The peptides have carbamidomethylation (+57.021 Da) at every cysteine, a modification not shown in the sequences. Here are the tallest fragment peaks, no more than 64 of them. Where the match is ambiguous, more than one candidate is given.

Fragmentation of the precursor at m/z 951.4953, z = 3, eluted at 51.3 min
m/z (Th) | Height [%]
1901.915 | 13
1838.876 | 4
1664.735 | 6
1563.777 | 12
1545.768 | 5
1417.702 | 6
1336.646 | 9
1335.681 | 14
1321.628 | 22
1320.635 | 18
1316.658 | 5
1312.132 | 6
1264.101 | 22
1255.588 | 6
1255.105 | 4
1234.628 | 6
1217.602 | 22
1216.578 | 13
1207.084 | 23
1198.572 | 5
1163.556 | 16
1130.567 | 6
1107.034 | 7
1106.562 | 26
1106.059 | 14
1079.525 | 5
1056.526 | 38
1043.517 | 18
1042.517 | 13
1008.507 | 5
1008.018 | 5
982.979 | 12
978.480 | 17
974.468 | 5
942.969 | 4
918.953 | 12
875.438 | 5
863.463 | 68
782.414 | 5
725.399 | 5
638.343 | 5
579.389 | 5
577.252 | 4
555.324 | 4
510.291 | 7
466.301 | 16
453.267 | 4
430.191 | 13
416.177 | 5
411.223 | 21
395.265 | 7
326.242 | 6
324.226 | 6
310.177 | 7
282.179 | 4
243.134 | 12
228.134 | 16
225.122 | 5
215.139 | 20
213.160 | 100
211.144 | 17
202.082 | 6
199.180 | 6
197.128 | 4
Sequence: VLLNSDVFQSWDITQKDPQQVTYK
Reliability: good
Alternatives: none in contention
Mods: none
Chemical formula: C129H198N32O41
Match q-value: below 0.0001
Matched peaks: 197.128 is internal IT-H2O | 202.082 is internal NS | 213.160 is b2 | 215.139 is internal IT | 228.134 is internal LN | 310.177 is y2 | 326.242 is b3 | 411.223 is y3 | 416.177 is internal NSDV | 430.191 is internal LNSD | 510.291 is y4 | 638.343 is y5 | 782.414 is y13++ | 863.463 is y7 | 875.438 is y14++ | 918.953 is y15++ | 974.468 is y16-NH3++ | 978.480 is y8 | 982.979 is y16++ | 1056.526 is y17++ | 1106.059 is y18++ | 1106.562 is y9 | 1163.556 is y19++ | 1198.572 is y20-NH3++ | 1207.084 is y20++ | 1217.602 is y10-NH3 | 1234.628 is y10 | 1255.105 is y21-H2O++ | 1255.588 is y21-NH3++ | 1264.101 is y21++ | 1312.132 is y22-NH3++ | 1320.635 is y22++ | 1335.681 is y11 | 1545.768 is y13-H2O | 1563.777 is y13

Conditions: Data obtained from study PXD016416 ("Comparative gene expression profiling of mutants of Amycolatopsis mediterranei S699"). This one is from Amycolatopsis mediterranei S699. Proteins were subjected to digestion with trypsin. Spectra from Q Exactive.